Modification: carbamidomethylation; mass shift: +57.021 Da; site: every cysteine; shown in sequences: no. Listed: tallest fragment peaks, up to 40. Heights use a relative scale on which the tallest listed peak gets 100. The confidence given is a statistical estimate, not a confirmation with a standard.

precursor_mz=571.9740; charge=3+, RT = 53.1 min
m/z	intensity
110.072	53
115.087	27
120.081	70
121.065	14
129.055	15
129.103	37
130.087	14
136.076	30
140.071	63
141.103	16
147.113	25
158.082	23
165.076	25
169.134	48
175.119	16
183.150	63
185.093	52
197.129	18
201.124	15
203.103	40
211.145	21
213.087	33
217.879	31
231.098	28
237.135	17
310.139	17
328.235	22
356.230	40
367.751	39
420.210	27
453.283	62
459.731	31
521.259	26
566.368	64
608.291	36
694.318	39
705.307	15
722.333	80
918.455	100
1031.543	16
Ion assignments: 147.113 y1, 420.210 y4, 521.259 y5, 608.291 y6, 722.333 y7, 918.455 y9, 459.731 y9 2+, 1031.543 y10, 231.098 b2, 129.103 y1-H2O, 130.087 y1-NH3, 705.307 y7-NH3, 213.087 b2-H2O, 310.139 b3-H2O, 203.103 a2, 453.283 internal PIK(+114.04), 566.368 internal PIK(+114.04)I
Sequence: ETPIK(+114.04)IPVNSTGTDK
Confidence: firm
Calculated monoisotopic mass: 1712.8945 Da
Precursor error: +3.3 ppm
Intensity explained: 46%
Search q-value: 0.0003
Protein: Maternal embryonic leucine zipper kinase (MELK, Q14680)
Location: 477-491
Taxon: Homo sapiens
Residues whose order the peaks leave open: E1-T2, P3-K5, P7-V8, G12-D14

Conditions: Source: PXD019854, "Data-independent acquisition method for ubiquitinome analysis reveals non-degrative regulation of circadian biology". In terms of species, the sample is from Homo sapiens. The digesting enzyme was trypsin. Spectra from Q Exactive, fragmentation method HCD.